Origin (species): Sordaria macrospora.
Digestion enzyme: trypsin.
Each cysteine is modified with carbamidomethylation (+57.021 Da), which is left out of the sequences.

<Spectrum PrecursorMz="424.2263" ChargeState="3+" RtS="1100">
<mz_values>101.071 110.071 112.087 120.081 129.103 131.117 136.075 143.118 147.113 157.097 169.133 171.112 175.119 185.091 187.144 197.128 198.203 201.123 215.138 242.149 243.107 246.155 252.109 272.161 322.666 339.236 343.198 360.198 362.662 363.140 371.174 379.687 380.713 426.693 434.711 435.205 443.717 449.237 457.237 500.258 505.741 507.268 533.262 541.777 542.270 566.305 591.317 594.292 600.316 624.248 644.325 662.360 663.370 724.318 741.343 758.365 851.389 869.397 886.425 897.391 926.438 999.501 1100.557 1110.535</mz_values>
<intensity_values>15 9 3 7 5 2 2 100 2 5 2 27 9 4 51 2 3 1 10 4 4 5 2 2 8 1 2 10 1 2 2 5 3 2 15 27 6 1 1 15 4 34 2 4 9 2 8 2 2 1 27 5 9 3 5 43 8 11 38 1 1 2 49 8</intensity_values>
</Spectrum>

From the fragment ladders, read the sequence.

Precursor record: m/z 424.2263 | charge 3+ | neutral mass 1269.657 Da.

Reading from the C-terminal end, the y series starts at water plus a proton (19.018):
y1 175.119: +156.101 = R
y2 246.155: +71.036 = A
y3 360.198: +114.043 = N
y4 507.268: +147.070 = F
y5 644.325: +137.057 = H
y6 758.365: +114.040 = N
y7 886.425: +128.060 = Q
y8 999.501: +113.076 = L/I
y9 1100.557: +101.056 = T
From the last y ion up to MH+: 170.11 = maybe A + V, or G + L/I; order not shown

We read the b series from the N-terminus, starting from a proton (1.007):
b2 171.112: +170.105 = maybe A + V, or G + L/I; order not shown
b3 272.161: +101.049 = T

That gives <170.105>TLQNHFNAR; these steps do not settle the rest. L is written for L/I.

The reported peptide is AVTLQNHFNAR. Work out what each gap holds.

- AV: calculated 170.106, observed 170.105
The peptide's calculated mass is 1269.658 Da.

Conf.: 99%
Peaks accounted for:
m/z 175.119: y1
m/z 246.155: y2
m/z 360.198: y3
m/z 507.268: y4
m/z 644.325: y5
m/z 322.666: y5++
m/z 758.365: y6
m/z 379.687: y6++
m/z 886.425: y7
m/z 443.717: y7++
m/z 999.501: y8
m/z 500.258: y8++
m/z 1100.557: y9
m/z 600.316: y10++
m/z 171.112: b2
m/z 272.161: b3
m/z 741.343: y6-NH3
m/z 371.174: y6-NH3++
m/z 869.397: y7-NH3
m/z 435.205: y7-NH3++
m/z 541.777: y9-H2O++
m/z 542.270: y9-NH3++
m/z 591.317: y10-H2O++
m/z 143.118: a2
m/z 187.144: int. TL-CO
m/z 197.128: int. TL-H2O
m/z 201.123: int. VT
m/z 215.138: int. TL
m/z 242.149: int. LQ
m/z 243.107: int. QN
m/z 252.109: int. NH
m/z 343.198: int. TLQ
m/z 457.237: int. TLQN
m/z 101.071: Imm-Q
m/z 110.071: Imm-H
m/z 112.087: Imm-R-NH3
m/z 120.081: Imm-F